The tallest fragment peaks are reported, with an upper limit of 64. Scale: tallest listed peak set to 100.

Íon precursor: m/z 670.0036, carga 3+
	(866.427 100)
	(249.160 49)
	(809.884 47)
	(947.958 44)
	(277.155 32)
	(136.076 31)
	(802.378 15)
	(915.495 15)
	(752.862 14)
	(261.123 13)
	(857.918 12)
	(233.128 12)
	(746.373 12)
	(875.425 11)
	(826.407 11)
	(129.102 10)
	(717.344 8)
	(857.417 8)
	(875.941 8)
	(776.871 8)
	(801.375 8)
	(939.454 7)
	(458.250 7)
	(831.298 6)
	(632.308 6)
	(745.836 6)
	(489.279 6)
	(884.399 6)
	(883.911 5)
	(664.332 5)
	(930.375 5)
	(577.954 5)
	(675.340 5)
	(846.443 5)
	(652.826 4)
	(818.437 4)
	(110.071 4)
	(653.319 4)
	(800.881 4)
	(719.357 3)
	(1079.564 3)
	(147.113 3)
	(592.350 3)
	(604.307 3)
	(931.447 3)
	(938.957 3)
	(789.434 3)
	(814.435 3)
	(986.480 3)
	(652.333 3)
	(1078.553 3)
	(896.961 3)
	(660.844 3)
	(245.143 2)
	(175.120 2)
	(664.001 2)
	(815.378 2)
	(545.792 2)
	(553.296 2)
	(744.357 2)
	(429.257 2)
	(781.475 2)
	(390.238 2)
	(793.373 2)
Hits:
* IYLNAERC[Propionamide]VEAADRGEK, likely, 70%
Neutral mass: 2006.989 Da
Peaks accounted for: y1-18 (129.102) | imm. Y (136.076) | y1 (147.113) | y4^2 (245.143) | a2 (249.160) | b2 (277.155) | b3 (390.238) | y4 (489.279) | y15^3 (577.954) | y5 (604.307) | y16^3 (632.308) | y11^2 (652.826) | precursor-18^3 (664.001) | precursor-17^3 (664.332) | y6 (675.340) | y12^2 (717.344) | y13-17^2 (744.357) | y7 (746.373) | y13^2 (752.862) | y14-18^2 (800.881) | y14-17^2 (801.375) | y14^2 (809.884) | y8-18 (857.417) | b15-18^2 (857.918) | y15^2 (866.427) | y8 (875.425) | b16^2 (931.447) | y16-18^2 (938.957) | y16-17^2 (939.454) | y16^2 (947.958)

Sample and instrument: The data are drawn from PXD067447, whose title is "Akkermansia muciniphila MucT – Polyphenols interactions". Sample from Akkermansia muciniphila ATCC BAA-835. The sample: strain: MucT (ATCC BAA-835); material: cells; medium: basal medium; treatment: vehicle control; time: 12 h. Cleaved with trypsin. Peptides were fragmented with HCD and the spectra were recorded on Orbitrap Exploris 480.